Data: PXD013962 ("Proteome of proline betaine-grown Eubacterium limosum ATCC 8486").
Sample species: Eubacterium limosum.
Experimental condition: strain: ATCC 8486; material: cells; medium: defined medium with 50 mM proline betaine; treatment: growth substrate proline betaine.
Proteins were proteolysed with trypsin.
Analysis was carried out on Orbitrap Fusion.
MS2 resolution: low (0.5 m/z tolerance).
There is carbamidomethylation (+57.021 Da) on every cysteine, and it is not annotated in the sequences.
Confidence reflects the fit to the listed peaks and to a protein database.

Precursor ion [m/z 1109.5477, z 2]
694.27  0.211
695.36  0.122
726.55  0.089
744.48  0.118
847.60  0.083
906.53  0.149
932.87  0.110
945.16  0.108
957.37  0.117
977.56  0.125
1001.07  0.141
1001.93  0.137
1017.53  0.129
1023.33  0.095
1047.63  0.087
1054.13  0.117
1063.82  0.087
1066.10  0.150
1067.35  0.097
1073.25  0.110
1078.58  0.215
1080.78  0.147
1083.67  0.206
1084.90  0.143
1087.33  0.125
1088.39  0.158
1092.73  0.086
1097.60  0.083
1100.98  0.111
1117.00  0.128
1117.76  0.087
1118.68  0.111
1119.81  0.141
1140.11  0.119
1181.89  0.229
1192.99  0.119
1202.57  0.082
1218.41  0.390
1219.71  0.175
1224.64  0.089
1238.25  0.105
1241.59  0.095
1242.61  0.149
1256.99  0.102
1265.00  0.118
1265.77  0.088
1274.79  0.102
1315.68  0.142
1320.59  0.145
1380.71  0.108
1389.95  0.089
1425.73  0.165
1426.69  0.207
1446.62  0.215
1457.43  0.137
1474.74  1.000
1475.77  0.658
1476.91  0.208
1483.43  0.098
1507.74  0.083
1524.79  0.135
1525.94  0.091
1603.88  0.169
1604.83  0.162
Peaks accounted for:
- 694.27: y7
- 906.53: y9
- 977.56: y10
- 1320.59: y13
- 1474.74: y15
- 1603.88: y16
- 744.48: b7
- 1241.59: b12
- 1425.73: b14
- 1524.79: b15
- 695.36: y7 13C
- 1475.77: y15 13C
- 1525.94: b15 13C
- 1604.83: y16 13C
What it could be: {"DVSLSLEPGETLAIVGESGCGK": "highly likely"}
PTMs: only the fixed ones
Formula: C93H156N24O36S
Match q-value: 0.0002
Measured neutral mass: 2217.081 Da